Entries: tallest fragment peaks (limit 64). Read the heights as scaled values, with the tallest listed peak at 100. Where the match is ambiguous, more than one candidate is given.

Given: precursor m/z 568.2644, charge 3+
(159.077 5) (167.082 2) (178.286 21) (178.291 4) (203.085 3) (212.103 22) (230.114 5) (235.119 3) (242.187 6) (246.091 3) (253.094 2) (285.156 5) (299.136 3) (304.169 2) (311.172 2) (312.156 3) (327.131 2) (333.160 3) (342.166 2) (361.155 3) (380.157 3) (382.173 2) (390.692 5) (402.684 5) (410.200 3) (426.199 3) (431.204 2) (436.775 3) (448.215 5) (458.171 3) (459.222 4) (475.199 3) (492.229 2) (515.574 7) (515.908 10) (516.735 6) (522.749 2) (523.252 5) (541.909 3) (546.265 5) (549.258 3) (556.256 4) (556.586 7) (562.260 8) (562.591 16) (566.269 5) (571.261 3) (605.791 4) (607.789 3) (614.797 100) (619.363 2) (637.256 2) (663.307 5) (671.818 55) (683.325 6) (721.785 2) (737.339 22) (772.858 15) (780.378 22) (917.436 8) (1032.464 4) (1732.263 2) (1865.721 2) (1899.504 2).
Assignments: 159.077 b2 | 203.085 int(AM) | 212.103 b3-H2O | 230.114 b3 | 235.119 int(HP) | 246.091 int(MN) | 253.094 int(DH) | 311.172 int(NPV) | 312.156 int(PVD) | 333.160 y7-H2O^2 | 342.166 y7^2 | 361.155 b4 | 390.692 y8^2 | 426.199 int(NPVD) | 458.171 b5-NH3 | 459.222 y9^2 | 475.199 b5 | 515.574 y15^3 | 515.908 y15^3 M+1 | 516.735 y10^2 | 546.265 y6 | 549.258 y16^3 | 562.260 prec-H2O^3 | 562.591 prec-NH3^3 | 566.269 y11^2 | 605.791 y12-H2O^2 | 614.797 y12^2 | 663.307 y13-NH3^2 | 671.818 y13^2 | 683.325 y7 | 737.339 y14^2 | 772.858 y15^2 | 780.378 y8 | 917.436 y9 | 1032.464 y10
Leading candidate: GTAMNPVDHPHGGGE[+14.0157]GR
Posterior probability: 0.80
Lower-ranked matches: something unlisted, 0.20
Measured neutral mass: 1701.771 Da

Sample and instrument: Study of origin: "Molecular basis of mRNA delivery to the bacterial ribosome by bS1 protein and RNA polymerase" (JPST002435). This one is from Escherichia coli. Experimental condition: fraction: peptide SEC fraction 11. The digest was prepared with trypsin. Instrument used: Orbitrap Fusion Lumos. Fragmentation used: HCD.